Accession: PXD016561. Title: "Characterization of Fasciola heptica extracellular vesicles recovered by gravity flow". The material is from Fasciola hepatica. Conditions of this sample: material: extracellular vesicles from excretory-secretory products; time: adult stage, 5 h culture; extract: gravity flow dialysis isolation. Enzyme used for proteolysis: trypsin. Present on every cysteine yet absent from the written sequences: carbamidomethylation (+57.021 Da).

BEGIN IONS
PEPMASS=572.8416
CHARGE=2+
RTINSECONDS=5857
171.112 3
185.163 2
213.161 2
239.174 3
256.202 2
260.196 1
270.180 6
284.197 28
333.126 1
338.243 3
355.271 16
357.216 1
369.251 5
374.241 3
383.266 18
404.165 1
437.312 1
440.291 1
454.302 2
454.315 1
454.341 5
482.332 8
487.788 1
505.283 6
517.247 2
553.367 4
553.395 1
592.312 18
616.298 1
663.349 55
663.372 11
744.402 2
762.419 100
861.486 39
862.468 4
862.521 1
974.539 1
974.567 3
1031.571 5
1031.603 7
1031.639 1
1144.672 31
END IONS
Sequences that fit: {"LGLVVASMNLK": 0.99}
Modifications: none
Theoretical neutral mass: 1143.6686 Da
Precursor error: +0.1 ppm
Share of listed intensity explained: 90%
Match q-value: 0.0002
Protein's organism: Fasciola hepatica
Stretches of unproven order: L10-K11
Annotation: y2 = 260.196, y3 = 374.241, y4 = 505.283, y5 = 592.312, y6 = 663.349, y7 = 762.419, y8 = 861.486, y9 = 974.567, y9++ = 487.788, y10 = 1031.603, b2 = 171.112, b3 = 284.197, b4 = 383.266, b5 = 482.332, b6 = 553.367, y3-NH3 = 357.216, y7-H2O = 744.402, a3 = 256.202, a4 = 355.271, a5 = 454.341, precursor = 1144.672, int. LV = 213.161, int. GLV = 270.180, int. GLVV = 369.251